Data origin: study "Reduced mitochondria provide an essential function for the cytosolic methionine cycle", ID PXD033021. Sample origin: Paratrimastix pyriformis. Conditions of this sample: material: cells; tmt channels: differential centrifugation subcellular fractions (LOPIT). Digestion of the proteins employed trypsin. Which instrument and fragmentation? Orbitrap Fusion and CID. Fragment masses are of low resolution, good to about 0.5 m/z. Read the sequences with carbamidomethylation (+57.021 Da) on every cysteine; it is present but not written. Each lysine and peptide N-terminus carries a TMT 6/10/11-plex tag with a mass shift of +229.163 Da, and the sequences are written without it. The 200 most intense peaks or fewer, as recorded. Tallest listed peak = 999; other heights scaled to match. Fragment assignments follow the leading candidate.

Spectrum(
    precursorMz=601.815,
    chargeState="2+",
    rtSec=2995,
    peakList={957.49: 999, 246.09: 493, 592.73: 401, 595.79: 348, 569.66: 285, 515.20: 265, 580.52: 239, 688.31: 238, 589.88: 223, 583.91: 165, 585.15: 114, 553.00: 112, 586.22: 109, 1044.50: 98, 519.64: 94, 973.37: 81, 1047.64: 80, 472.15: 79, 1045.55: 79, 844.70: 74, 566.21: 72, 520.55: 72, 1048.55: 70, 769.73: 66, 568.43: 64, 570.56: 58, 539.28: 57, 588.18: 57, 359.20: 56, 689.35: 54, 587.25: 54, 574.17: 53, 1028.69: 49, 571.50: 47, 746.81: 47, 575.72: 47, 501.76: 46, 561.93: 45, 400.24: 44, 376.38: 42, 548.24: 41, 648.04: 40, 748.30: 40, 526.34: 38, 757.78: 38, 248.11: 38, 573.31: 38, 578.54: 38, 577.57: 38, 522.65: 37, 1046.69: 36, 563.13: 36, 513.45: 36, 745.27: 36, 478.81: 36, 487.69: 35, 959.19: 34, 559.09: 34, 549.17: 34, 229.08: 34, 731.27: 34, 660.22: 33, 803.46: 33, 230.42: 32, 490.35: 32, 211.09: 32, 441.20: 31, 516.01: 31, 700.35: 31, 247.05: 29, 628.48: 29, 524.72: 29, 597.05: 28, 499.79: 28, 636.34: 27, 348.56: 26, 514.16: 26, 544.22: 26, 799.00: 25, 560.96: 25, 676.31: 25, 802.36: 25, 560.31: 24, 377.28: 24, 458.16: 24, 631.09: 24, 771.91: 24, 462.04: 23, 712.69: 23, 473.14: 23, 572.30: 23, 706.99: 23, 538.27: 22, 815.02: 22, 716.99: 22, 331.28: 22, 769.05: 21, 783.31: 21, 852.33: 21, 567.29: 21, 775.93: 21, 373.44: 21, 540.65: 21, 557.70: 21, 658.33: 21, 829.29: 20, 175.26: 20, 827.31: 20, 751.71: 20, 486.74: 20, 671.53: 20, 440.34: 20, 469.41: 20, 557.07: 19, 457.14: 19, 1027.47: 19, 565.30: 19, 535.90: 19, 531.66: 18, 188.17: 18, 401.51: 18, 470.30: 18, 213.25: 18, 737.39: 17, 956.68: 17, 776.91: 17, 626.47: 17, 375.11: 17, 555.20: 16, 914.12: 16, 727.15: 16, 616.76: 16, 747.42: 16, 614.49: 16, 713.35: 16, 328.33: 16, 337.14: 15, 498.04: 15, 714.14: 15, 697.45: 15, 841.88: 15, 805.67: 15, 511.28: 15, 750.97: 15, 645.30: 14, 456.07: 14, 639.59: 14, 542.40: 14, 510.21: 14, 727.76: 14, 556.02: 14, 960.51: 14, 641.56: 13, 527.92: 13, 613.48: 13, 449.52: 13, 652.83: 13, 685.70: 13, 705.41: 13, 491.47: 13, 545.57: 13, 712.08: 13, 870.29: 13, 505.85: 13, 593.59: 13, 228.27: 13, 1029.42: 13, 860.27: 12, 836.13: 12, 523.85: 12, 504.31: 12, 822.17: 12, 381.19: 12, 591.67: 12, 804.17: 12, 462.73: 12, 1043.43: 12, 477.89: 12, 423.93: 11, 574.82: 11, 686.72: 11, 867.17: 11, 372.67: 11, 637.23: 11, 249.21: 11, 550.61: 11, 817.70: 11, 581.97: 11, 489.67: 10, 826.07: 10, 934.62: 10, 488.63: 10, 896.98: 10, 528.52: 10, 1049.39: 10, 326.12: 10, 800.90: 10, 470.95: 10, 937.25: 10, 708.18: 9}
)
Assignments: 246.09: y(2), 458.16: y(4), 515.20: y(5), 731.27: y(7), 359.20: b(1), 688.31: b(4), 745.27: b(5), 957.49: b(7), 229.08: y(2)-NH3, 441.20: y(4)-NH3, 827.31: y(8)-NH3, 592.73: precursor-H2O++, 516.01: y(5) isotope, 689.35: b(4) isotope
Proposed peptides: {"ELSEGPDAR": "98%"}
Formula: C47[13C]4H84N13[15N]O19
Calculated mass: 1201.6142 Da
Explained intensity: 30%
Cleavages seen: 5 of 8
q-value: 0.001
Species: Paratrimastix pyriformis
Precursor neutral mass: 1201.615 Da
Order taken from the database: S3-E4, P6-D7, A8-R9